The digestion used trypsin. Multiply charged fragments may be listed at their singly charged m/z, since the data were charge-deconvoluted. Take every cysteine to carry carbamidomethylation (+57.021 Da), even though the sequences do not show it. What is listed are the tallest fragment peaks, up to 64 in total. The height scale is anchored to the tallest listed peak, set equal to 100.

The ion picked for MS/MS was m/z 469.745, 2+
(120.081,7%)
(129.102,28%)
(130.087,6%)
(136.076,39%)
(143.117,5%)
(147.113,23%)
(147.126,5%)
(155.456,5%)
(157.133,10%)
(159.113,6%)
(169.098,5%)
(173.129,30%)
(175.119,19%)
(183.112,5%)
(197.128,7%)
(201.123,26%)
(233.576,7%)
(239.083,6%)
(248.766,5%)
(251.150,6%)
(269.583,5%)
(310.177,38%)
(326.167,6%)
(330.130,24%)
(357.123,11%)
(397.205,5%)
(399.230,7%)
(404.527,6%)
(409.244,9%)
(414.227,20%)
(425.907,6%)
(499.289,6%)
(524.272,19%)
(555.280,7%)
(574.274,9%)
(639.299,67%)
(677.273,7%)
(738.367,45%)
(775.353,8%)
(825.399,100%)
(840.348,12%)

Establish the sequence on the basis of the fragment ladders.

Precursor neutral mass is 937.475 Da (m/z 469.745, charge state 2+).

y ions in order from the C-terminus, measured from water plus a proton (19.018):
y1 147.113: +128.095 = K
y2 310.177: +163.064 = Y
y3 409.244: +99.067 = V
y4 524.272: +115.028 = D
y5 639.299: +115.027 = a mass that would fit D
y6 738.367: +99.068 = V
y7 825.399: +87.032 = S
Interval from the last y ion to the full peptide (MH+): 113.08 = L/I

Result: LSV(115.027 Da)DVYK, incomplete where a mass is shown. Any L could be I.

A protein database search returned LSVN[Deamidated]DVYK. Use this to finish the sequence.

- N[Deamidated]: calculated 115.027, observed 115.027
The whole peptide comes to 937.476 Da, against 937.475 measured.

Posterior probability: 0.99
Peak labels: 129.102 [y1-H2O+], 130.087 [y1-NH3+], 136.076 [imm(Y)], 147.113 [y1+], 173.129 [a2+], 183.112 [b2-H2O+], 201.123 [b2+], 310.177 [y2+], 330.130 [internal VN[Deamidated]D], 397.205 [b4-H2O+], 409.244 [y3+], 524.272 [y4+], 639.299 [y5+], 738.367 [y6+], 775.353 [b7-NH3+], 825.399 [y7+]